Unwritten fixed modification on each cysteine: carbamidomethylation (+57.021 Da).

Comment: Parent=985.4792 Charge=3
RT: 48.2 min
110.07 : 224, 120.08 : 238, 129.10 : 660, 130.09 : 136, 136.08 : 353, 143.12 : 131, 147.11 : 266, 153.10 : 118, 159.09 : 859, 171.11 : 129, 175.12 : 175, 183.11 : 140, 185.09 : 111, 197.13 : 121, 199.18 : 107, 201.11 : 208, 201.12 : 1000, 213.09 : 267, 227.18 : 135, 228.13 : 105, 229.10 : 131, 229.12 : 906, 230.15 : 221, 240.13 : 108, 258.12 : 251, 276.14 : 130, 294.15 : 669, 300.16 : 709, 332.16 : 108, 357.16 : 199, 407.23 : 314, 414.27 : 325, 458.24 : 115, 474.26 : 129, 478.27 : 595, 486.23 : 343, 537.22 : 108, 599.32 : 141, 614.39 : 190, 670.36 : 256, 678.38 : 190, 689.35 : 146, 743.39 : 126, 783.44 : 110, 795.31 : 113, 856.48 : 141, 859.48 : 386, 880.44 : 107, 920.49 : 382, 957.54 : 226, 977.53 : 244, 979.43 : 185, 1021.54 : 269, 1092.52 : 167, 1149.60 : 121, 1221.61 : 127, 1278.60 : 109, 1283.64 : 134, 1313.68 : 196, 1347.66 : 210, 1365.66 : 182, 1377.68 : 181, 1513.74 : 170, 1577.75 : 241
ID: DLAWIALHGPM[Oxidation]GSPDPMQTNQSIAIM[Oxidation]K, 0.99
Modified residues: oxidation on M11 and oxidation on M26 | Formula: C128H204N34O40S3 | Precursor neutral mass: 2953.416 Da | Order taken from the database: D1-L2, P10-M11, G12-S13, P14-D15, P16-M17, T19-Q21, S22-I23
Peak annotations: 201.12 a(2); 229.12 b(2); 159.09 Imm-W; 300.16 b(3); 294.15 y(2); 129.10 y(1)-H2O; 478.27 y(4); 920.49 b(8); 486.23 b(4); 414.27 y(4)-CH4SO; 407.23 y(3); 1021.54 y(9); 213.09 internal-PD; 147.11 y(1); 670.36 b(6); 258.12 internal-AW; 977.53 b(9); 1577.75 b(15); 957.54 y(9)-CH4SO; 110.07 Imm-H; 230.15 y(2)-CH4SO; 1347.66 b(13)-H2O; 201.11 internal-PM-CO; 357.16 internal-PMQ; 1313.68 y(12)-CH4SO; 678.38 y(6); 614.39 y(6)-CH4SO; 1365.66 b(13); 1377.68 y(12); 1513.74 b(15)-CH4SO; 689.35 y(12)++; 856.48 y(8)-CH4SO; 599.32 b(5); 130.09 y(1)-NH3; 229.10 internal-PM; 276.14 y(2)-H2O; 1221.61 b(11); 1149.60 y(10); 458.24 a(4); 185.09 internal-SP; 783.44 b(7); 332.16 internal-AIM[Oxidation]

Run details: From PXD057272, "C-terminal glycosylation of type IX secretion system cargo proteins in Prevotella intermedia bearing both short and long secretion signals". Sample source (organism): Prevotella intermedia ATCC 25611 = DSM 20706. The sample: strain: ATCC 25611; medium: brain-heart infusion and tryptic soy broth with hemin, vitamin K and cysteine; time: 24 h growth. Protein digestion was performed with trypsin. These spectra were measured on Orbitrap Fusion Lumos.